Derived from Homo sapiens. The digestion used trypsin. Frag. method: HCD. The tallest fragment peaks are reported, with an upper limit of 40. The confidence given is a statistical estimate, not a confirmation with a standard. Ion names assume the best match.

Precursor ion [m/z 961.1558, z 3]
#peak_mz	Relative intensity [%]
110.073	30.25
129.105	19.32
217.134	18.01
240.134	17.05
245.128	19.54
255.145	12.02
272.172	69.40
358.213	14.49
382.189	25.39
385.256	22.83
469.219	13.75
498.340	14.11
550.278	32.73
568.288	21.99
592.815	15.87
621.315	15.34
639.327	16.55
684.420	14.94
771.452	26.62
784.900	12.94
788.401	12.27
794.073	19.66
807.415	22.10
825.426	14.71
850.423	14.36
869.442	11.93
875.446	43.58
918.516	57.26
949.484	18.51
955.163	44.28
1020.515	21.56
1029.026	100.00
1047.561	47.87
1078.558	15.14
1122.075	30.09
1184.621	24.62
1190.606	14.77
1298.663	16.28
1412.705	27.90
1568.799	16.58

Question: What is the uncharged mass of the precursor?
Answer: Multiplying (m/z − 1.00728) by 3 gives a neutral mass of 2880.446 Da.

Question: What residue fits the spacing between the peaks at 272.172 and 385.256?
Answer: The gap amounts to 113.084; the matching residue is leucine or isoleucine (L/I) at residue mass 113.084.

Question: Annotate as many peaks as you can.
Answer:
- y2, 272.172
- y3, 385.256
- y4, 498.340
- y5, 684.420
- y6, 771.452
- y7, 918.516
- y8, 1047.561
- y9, 1184.621
- y9(2+), 592.815
- y10, 1298.663
- y11, 1412.705
- y13, 1568.799
- y13(2+), 784.900
- y14(2+), 850.423
- y17(2+), 1029.026
- y18(2+), 1078.558
- y19(2+), 1122.075
- y20(2+), 1190.606
- y22(3+), 875.446
- b5, 639.327
- b7, 825.426
- y2-NH3, 255.145
- y17-NH3(2+), 1020.515
- b2-H2O, 240.134
- b5-H2O, 621.315
- b7-H2O, 807.415
- prec-H2O(3+), 955.163
- int PF-CO, 217.134
- int PF, 245.128
- int PFL, 358.213
- int PFH, 382.189
- int PFHS, 469.219
- int PFHSV, 568.288
- immonium H, 110.073

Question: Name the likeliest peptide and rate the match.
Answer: EKPFHSVPFLMGVNNHEFSWLIPR (confident, 99%)